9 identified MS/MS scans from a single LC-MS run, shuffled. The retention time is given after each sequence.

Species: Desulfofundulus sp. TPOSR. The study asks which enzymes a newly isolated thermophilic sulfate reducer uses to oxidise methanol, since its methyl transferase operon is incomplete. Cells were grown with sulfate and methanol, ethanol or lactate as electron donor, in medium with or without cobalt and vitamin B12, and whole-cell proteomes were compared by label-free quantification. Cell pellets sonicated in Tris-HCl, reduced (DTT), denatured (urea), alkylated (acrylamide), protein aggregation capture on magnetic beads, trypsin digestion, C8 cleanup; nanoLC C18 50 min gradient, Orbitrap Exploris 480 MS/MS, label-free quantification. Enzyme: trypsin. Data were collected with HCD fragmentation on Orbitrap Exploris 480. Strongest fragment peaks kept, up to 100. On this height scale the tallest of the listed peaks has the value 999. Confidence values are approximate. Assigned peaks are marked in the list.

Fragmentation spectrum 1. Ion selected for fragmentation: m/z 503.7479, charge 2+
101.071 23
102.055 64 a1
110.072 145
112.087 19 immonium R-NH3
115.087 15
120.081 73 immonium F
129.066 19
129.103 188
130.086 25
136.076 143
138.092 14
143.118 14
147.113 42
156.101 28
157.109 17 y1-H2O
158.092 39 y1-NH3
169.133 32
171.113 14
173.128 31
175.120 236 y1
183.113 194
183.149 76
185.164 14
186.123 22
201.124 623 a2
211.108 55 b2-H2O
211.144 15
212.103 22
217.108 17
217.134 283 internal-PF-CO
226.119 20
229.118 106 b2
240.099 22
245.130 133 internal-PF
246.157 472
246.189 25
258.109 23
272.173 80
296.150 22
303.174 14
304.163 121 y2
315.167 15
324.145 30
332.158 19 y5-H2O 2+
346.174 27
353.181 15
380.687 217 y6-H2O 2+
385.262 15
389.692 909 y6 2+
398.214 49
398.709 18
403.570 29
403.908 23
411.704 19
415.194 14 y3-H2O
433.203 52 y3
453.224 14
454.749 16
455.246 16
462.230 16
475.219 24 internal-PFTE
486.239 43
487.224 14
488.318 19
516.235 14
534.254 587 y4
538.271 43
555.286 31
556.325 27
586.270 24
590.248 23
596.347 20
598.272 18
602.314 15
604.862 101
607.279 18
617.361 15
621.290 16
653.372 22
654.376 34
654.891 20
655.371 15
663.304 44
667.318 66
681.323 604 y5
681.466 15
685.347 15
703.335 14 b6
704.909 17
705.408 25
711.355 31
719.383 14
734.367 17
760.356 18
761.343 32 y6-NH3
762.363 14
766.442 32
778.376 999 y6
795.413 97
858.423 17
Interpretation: EVPFTEER - 0.99
Retention time: 18.5 min

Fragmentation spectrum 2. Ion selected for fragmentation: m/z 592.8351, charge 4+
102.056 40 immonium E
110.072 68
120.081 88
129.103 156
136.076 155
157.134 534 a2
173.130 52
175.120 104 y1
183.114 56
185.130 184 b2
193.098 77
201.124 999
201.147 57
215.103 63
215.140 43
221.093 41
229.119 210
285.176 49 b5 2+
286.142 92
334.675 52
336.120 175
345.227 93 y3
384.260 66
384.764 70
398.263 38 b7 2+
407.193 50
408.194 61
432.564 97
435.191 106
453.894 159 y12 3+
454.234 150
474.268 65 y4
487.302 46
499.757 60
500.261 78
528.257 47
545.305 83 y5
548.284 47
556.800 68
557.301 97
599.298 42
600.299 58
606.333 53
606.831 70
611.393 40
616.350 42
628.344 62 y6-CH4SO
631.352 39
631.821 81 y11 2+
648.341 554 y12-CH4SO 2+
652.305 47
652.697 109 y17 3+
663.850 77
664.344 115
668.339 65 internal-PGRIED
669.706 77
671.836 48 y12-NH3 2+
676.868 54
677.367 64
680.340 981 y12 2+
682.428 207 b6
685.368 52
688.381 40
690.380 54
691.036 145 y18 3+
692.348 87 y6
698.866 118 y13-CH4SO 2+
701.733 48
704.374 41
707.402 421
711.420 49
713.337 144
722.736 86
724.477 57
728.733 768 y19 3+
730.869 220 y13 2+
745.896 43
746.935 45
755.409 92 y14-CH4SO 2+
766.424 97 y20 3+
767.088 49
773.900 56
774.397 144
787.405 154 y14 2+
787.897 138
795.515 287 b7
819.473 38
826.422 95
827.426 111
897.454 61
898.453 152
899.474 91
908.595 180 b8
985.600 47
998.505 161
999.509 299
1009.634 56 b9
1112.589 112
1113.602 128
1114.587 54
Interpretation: ALIDRLLLTPGRIEDM[+15.9949]AEGLR - 0.99
Probable co-eluting peptide: DLGYDVITAINATHDR/3 at m/z 591.97, with b2 229.119, b3 286.142, y4 528.257, y6 713.337, y7 826.422, y8 897.454, y9 998.505
Retention time: 37.6 min

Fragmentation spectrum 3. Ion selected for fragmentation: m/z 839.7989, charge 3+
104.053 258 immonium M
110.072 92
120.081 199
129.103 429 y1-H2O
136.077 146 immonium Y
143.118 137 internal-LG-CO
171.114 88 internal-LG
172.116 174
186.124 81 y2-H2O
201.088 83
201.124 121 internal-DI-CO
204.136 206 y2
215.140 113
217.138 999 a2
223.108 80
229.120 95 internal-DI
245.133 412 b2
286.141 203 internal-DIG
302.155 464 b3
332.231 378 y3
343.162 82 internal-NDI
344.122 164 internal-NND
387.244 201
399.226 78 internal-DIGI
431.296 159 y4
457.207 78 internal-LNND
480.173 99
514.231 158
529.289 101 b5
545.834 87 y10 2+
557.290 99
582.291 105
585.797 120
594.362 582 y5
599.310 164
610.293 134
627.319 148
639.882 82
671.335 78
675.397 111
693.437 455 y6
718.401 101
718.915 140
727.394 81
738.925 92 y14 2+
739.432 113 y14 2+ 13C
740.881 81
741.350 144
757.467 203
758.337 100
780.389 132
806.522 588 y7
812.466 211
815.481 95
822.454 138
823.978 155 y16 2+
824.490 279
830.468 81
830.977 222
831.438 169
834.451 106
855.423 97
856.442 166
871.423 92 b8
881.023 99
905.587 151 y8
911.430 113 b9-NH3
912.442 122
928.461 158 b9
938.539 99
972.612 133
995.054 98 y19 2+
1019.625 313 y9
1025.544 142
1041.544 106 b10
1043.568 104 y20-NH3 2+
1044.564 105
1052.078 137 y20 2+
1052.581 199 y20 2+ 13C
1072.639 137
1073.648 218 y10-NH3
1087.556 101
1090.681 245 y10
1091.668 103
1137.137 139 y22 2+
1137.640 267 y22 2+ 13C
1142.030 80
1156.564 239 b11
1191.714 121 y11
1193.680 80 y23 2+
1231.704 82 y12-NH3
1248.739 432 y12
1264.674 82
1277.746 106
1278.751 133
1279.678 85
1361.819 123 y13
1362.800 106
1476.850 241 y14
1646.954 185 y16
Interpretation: MLGLNNDIGIDLGTANVLVYVKGK - 0.99
Retention time: 44.2 min

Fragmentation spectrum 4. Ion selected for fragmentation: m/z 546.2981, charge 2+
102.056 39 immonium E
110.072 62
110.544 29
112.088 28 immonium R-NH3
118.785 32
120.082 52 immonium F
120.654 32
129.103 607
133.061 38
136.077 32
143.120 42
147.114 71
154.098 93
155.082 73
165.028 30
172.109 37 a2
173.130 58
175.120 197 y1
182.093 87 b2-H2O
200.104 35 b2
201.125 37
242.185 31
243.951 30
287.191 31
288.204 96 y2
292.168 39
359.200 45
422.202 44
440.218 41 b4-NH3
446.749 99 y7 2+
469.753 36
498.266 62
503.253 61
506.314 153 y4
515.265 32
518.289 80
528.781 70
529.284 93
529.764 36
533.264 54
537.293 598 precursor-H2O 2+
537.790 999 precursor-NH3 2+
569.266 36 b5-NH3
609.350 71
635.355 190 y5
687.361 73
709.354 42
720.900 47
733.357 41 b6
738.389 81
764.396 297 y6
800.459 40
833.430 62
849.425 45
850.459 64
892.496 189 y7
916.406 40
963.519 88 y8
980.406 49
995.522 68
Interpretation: QAKEEFALR - 0.99
Retention time: 15.2 min

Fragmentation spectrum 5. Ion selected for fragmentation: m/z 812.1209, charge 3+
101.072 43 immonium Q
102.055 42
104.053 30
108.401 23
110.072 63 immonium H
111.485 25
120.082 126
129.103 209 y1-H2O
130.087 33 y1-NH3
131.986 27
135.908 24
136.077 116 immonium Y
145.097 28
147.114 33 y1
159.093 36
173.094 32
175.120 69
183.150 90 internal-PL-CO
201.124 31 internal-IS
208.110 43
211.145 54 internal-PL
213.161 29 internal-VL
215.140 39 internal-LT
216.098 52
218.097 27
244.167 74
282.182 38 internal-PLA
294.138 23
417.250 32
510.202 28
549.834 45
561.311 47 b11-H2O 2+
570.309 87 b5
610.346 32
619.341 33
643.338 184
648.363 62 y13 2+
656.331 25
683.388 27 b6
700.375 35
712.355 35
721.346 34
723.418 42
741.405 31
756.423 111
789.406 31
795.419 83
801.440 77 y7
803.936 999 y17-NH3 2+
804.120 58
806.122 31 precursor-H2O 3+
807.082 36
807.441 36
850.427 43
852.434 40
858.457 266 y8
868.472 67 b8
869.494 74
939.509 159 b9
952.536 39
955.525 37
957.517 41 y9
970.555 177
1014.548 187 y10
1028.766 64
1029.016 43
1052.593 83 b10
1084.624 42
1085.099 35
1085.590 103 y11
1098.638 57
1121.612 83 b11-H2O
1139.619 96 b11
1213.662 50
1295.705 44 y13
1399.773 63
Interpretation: GLYHVLQGAISPLAGVGPDDLTIK - 0.99
Retention time: 40.7 min

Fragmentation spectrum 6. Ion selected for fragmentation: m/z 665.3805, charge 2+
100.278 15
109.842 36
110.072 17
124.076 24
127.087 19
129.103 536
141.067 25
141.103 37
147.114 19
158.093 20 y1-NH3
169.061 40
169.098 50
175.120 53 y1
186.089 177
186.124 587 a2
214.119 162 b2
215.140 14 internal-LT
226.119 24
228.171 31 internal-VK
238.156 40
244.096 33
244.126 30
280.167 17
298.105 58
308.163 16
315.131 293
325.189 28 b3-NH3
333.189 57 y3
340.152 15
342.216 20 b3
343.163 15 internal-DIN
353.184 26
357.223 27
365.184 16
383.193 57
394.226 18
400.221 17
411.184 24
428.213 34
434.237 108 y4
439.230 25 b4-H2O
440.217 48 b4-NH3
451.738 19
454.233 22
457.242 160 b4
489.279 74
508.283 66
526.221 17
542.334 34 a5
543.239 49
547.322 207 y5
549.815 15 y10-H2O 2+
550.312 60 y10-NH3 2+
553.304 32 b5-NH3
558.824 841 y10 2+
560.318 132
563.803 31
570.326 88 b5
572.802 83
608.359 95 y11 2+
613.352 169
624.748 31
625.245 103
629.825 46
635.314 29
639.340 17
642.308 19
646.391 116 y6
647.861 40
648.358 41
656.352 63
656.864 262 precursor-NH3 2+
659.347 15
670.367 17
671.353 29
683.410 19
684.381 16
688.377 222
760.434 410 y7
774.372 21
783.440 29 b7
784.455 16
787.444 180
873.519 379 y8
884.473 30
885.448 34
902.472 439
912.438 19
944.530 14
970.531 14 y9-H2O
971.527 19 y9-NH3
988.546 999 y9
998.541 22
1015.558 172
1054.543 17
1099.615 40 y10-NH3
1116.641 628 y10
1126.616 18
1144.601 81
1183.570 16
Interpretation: NVKDINVLTGTR - 0.99
Retention time: 19.2 min

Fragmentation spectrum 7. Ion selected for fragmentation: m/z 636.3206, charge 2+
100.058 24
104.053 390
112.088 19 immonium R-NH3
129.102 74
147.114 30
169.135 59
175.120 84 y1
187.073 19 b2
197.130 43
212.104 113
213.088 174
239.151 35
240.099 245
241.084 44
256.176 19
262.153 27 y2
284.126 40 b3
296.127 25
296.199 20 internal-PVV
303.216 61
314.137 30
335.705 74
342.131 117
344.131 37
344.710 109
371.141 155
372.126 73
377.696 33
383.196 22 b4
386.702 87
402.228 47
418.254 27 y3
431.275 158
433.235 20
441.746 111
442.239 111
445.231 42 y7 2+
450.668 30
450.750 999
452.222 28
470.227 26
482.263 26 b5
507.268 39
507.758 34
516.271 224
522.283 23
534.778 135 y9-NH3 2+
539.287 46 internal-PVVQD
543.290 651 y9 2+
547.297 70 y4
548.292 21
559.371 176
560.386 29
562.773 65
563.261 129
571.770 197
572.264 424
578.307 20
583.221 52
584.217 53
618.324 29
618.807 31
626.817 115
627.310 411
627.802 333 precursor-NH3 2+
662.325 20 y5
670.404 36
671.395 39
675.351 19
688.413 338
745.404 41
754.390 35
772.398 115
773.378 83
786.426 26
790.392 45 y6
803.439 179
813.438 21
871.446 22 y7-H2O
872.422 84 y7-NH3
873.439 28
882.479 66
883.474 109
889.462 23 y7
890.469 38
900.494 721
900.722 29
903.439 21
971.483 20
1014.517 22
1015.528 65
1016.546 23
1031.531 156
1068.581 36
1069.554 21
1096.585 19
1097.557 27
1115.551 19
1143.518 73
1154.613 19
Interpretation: GEPVVQDERSR - 0.99
Retention time: 8.7 min

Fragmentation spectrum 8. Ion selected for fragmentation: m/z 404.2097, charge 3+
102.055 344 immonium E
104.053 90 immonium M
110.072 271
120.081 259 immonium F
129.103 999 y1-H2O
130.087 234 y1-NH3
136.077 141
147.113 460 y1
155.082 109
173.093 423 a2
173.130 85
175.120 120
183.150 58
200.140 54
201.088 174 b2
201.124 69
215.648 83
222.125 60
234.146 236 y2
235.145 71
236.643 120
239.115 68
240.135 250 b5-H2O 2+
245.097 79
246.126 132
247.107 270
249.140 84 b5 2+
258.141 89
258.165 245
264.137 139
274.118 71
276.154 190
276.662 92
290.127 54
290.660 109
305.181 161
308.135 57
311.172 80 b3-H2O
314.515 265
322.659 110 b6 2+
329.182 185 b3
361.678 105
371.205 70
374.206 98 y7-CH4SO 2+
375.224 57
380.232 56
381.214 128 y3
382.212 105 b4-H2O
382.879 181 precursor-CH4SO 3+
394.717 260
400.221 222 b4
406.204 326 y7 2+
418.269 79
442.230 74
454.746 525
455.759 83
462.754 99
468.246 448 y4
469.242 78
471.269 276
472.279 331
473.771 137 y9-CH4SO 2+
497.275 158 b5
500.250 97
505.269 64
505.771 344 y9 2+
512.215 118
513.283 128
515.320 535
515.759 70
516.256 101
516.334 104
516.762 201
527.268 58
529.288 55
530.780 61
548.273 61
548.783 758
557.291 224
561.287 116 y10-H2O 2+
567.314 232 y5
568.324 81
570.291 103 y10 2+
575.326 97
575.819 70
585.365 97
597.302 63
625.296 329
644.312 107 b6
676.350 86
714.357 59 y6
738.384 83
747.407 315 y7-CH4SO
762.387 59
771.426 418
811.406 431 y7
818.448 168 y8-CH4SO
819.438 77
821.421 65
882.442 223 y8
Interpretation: AEKAPM[+15.9949]VSFSK - 0.99
Retention time: 13.9 min

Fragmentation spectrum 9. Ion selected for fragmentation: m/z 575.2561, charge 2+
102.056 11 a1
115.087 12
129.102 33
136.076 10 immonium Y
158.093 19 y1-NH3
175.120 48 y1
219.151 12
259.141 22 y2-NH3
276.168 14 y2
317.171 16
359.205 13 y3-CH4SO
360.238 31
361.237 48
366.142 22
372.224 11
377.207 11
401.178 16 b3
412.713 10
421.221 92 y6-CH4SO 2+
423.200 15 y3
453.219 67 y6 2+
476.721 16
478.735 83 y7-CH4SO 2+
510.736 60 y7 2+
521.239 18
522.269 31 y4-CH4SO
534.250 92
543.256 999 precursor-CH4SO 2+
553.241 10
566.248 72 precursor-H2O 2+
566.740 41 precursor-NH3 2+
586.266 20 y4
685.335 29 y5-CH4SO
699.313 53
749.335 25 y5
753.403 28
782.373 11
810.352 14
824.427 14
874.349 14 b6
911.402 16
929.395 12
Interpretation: EDRYYM[+15.9949]TR - 0.99
Retention time: 9.6 min